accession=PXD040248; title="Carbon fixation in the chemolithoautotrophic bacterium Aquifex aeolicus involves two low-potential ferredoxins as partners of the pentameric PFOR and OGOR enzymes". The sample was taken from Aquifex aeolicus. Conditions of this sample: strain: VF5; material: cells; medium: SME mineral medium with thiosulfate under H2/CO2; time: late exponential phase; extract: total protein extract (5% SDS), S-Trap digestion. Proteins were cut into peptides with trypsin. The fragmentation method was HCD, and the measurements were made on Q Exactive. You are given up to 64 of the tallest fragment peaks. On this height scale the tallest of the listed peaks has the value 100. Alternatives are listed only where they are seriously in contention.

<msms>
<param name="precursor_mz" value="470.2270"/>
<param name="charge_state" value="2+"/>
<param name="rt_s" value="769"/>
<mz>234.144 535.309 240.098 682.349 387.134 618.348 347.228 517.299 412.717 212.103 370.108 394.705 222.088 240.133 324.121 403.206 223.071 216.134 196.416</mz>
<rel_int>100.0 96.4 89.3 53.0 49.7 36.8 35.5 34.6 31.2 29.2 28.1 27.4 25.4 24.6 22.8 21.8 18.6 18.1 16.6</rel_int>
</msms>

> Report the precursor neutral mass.
It comes to 938.439 Da, via (m/z − 1.00728) × 2.

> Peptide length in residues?
Residue count: 8.

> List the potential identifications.
EQM[Oxidation]STLSK, confident

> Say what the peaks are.
234.144 y2; 535.309 y5; 240.098 b2-H2O; 682.349 y6; 387.134 b3-H2O; 618.348 y6-CH4SO; 347.228 y3; 517.299 y5-H2O; 216.134 y2-H2O

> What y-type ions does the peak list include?
y2, y3, y5 and y6.

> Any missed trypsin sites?
No, none.

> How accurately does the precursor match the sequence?
Theoretical m/z 470.2262; mass error +1.6 ppm.